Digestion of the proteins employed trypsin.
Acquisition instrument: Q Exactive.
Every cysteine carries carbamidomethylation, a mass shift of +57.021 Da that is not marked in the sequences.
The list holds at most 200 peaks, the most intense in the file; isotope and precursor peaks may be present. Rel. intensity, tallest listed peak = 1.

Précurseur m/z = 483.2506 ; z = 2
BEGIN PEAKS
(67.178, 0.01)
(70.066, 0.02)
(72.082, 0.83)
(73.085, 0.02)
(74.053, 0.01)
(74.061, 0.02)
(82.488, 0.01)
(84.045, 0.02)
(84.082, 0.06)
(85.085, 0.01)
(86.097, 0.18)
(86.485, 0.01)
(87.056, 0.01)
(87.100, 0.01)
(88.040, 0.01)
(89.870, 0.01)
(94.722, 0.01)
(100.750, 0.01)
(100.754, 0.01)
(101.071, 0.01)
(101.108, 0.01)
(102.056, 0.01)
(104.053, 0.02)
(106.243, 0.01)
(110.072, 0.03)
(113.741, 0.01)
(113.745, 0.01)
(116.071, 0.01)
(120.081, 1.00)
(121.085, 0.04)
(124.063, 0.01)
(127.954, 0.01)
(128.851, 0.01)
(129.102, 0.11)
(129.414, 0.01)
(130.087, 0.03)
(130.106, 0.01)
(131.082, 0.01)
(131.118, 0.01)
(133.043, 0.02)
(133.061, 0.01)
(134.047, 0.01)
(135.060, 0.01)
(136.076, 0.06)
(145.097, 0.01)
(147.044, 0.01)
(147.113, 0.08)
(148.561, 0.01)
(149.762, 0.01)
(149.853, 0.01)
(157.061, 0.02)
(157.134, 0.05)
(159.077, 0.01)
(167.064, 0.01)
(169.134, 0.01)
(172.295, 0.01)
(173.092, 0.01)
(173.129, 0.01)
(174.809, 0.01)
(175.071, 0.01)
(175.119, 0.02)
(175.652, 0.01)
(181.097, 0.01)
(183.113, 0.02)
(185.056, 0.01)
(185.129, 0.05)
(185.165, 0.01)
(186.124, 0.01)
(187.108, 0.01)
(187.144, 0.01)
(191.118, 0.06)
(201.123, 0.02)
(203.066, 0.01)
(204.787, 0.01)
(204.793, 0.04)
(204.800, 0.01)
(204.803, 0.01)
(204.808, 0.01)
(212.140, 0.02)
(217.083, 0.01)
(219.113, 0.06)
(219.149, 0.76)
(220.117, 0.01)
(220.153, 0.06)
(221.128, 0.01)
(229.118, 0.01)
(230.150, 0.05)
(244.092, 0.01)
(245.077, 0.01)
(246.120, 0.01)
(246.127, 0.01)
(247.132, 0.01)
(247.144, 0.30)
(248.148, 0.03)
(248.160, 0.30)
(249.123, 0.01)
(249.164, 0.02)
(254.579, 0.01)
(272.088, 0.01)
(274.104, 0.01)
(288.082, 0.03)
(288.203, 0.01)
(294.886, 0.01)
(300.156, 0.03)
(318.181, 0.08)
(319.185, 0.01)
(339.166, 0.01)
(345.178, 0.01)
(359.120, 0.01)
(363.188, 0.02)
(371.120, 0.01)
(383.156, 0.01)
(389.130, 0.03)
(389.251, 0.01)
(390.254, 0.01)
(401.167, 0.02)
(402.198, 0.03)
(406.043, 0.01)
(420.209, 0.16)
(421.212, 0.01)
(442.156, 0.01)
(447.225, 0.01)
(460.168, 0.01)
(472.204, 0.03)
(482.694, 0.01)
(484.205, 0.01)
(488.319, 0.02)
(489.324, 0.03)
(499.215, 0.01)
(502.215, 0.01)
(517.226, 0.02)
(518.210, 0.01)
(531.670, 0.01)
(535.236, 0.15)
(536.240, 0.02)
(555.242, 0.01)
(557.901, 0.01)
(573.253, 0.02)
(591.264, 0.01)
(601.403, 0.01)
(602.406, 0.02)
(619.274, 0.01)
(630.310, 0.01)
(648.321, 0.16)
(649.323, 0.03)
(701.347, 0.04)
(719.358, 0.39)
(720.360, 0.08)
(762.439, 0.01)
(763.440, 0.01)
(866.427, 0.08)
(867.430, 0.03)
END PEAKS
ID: VFALDGDTK
Confidence in the match: 0.99
Mods: none
Formula: C43H68N10O15
Calculated mass: 964.4866 Da
Cleavages seen: 8 of 8
Precursor neutral mass: 964.487 Da
Order not shown by the fragments: none
Fragment annotation: V immonium = 72.082; V immonium isotope = 73.085; T immonium = 74.061; K-NH3 immonium = 84.082; K-NH3 immonium isotope = 85.085; L/I immonium = 86.097; L/I immonium isotope = 87.100; D immonium = 88.040; K immonium = 101.108; F immonium = 120.081; F immonium isotope = 121.085; y1-H2O+ = 129.102; y1-NH3+ = 130.087; y1-H2O+ isotope = 130.106; y1+ = 147.113; AL-CO internal = 157.134; AL internal = 185.129; FA-CO internal = 191.118; LD-CO internal = 201.123; DT internal = 217.083; FA internal = 219.113; a2+ = 219.149; FA internal isotope = 220.117; a2+ isotope = 220.153; LD internal = 229.118; y2-H2O+ = 230.150; b2+ = 247.144; b2+ isotope = 248.148; y2+ = 248.160; y2+ isotope = 249.164; GDT internal = 274.104; DGD internal = 288.082; ALD internal = 300.156; b3+ = 318.181; b3+ isotope = 319.185; y3-H2O+ = 345.178; y3+ = 363.188; DGDT internal = 389.130; LDGD internal = 401.167; y4-H2O+ = 402.198; y4+ = 420.209; y4+ isotope = 421.212; FALD internal = 447.225; y5-H2O+ = 517.226; y5-NH3+ = 518.210; y5+ = 535.236; y5+ isotope = 536.240; y6-H2O+ = 630.310; y6+ = 648.321; y6+ isotope = 649.323; y7-H2O+ = 701.347; y7+ = 719.358; y7+ isotope = 720.360; y8+ = 866.427; y8+ isotope = 867.430